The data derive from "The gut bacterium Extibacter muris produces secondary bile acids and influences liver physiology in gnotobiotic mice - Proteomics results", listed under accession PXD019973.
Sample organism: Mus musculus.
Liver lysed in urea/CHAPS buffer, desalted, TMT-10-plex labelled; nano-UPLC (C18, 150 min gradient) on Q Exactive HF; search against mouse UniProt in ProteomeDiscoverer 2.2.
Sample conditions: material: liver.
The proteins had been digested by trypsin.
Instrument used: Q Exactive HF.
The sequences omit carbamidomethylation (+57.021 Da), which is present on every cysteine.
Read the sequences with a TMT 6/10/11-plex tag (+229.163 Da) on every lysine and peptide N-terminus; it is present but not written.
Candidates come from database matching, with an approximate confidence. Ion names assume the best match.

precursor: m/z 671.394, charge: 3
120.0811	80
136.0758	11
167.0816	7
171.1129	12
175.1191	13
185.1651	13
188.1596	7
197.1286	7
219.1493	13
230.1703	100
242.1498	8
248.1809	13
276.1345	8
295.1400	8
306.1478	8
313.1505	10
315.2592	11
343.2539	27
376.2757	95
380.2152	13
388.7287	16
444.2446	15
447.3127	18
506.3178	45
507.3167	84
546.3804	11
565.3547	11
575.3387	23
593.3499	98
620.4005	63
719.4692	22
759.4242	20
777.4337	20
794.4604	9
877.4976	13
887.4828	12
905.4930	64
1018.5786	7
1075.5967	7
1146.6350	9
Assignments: 376.2757 [y1+], 507.3167 [y2+], 620.4005 [y3+], 719.4692 [y4+], 343.2539 [b1+], 506.3178 [b2+], 593.3499 [b3+], 777.4337 [b5+], 905.4930 [b6+], 1018.5786 [b7+], 1075.5967 [b8+], 1146.6350 [b9+], 575.3387 [b3-H2O+], 759.4242 [b5-H2O+], 887.4828 [b6-H2O+], 315.2592 [a1+], 565.3547 [a3+], 877.4976 [a6+], 171.1129 [internal IG], 242.1498 [internal QI], 276.1345 [internal GAF], 295.1400 [internal PSQ-H2O], 313.1505 [internal PSQ], 120.0811 [F immonium], 136.0758 [Y immonium], 230.1703 [intact tag]
Proposed peptide: LYSPSQIGAFVLMK
Conf.: firm, 99%
Mods: only the fixed ones | Bonds covered: 12 of 13 | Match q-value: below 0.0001 | Protein: Stress-70 protein, mitochondrial (Hspa9, P38647) | Location: 160-173 | Order taken from the database: P4-S5